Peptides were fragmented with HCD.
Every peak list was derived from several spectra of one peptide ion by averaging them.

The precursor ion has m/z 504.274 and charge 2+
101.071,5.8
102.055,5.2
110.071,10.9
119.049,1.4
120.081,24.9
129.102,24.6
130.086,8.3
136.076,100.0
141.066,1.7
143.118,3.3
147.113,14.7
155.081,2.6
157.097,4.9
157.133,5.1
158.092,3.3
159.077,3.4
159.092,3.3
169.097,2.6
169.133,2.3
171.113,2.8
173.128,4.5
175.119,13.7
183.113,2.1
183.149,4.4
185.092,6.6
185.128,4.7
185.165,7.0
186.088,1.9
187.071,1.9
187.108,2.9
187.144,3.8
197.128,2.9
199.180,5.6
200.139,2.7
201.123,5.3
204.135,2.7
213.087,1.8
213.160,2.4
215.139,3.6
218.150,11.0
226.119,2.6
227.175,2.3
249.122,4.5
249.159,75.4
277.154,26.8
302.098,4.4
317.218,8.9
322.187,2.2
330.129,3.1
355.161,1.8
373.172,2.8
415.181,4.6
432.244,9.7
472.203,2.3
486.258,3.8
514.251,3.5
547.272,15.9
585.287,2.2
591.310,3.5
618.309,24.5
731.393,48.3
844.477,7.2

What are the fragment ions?
* 136.076 = imm(Y)
* 249.159 = a2
* 731.393 = y7
* 277.154 = b2
* 129.102 = y1-18
* 618.309 = y6
* 547.272 = y5
* 147.113 = y1
* 218.150 = y2
* 432.244 = y4
* 317.218 = y3
* 130.086 = y1-17
* 844.477 = y8
* 199.180 = internal LL-28
* 201.123 = y2-17
* 157.133 = internal LA-28
* 185.128 = internal LA
* 415.181 = internal LAN(+0.98)D
* 302.098 = internal AN(+0.98)D
* 159.077 = internal AN(+0.98)-28
* 143.118 = internal VA-28
* 330.129 = internal N(+0.98)DV
* 171.113 = internal VA
* 200.139 = y2-18
* 227.175 = internal LL
* 187.071 = internal AN(+0.98)

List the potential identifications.
YLLAN(+0.98)DVAK
ID confidence: 99%